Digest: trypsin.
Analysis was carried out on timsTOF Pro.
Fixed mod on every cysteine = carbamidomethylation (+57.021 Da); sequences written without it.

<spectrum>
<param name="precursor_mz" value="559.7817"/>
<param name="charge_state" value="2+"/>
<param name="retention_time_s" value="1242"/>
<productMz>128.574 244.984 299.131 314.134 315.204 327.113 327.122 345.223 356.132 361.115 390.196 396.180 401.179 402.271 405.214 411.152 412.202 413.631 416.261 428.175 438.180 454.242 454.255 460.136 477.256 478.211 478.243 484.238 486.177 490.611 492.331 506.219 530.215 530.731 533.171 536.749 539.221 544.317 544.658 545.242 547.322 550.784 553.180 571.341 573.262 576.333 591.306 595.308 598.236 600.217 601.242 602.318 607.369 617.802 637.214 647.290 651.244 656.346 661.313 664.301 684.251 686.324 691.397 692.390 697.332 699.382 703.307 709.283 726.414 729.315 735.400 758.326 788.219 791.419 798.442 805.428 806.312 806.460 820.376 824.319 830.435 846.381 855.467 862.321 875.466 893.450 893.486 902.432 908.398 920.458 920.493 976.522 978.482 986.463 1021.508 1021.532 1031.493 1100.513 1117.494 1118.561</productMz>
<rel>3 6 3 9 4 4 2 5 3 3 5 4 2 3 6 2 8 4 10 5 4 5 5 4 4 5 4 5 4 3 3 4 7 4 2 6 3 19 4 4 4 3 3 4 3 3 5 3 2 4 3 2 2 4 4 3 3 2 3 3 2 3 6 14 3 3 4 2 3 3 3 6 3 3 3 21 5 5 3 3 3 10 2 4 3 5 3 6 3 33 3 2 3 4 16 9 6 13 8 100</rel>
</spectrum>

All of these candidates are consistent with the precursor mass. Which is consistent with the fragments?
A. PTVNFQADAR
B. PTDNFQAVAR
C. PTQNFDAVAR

Choice B, PTDNFQAVAR. Matched fragment ions of the b and y series: 2 for A, 10 for B and 5 for C.

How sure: almost certain
Fragment annotation: 314.13 = b3 | 345.22 = y3 | 411.15 = b4-NH3 | 416.26 = y4 | 428.18 = b4 | 544.32 = y5 | 550.78 = prec-H2O^2 | 691.40 = y6 | 703.31 = b6 | 805.43 = y7 | 902.43 = y8-H2O | 920.46 = y8 | 1021.51 = y9 | 1118.56 = prec